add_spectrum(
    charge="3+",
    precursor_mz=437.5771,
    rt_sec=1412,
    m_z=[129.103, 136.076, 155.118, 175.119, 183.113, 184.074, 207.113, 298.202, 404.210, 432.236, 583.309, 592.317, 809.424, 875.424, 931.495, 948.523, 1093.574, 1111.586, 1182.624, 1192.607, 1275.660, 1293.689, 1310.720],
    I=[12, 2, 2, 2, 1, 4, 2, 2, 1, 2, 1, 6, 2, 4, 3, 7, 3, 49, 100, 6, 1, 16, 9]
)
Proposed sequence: KAYSIRTASASR [highly likely, 90%]
Monoisotopic mass: 1309.7102 Da; Share of listed intensity explained: 75%; Bond coverage: 4 of 11; Species: Homo sapiens; Neutral mass: 1309.709 Da
Assigned peaks: 175.119 y(1), 948.523 y(9), 1111.586 y(10), 1182.624 y(11), 931.495 y(9)-NH3, 1093.574 y(10)-H2O, 583.309 y(11)-NH3^2, 183.113 b(2)-NH3, 1310.720 precursor, 136.076 imm(Y)

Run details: The sample under study is from Homo sapiens. Conditions of this sample: material: ovarian tumor tissue; clinical group: high-grade serous ovarian carcinoma; extract: MHC class I immunoprecipitated peptides (W6/32). Protease digestion: not performed. Measurements were performed with Q Exactive HF as the instrument.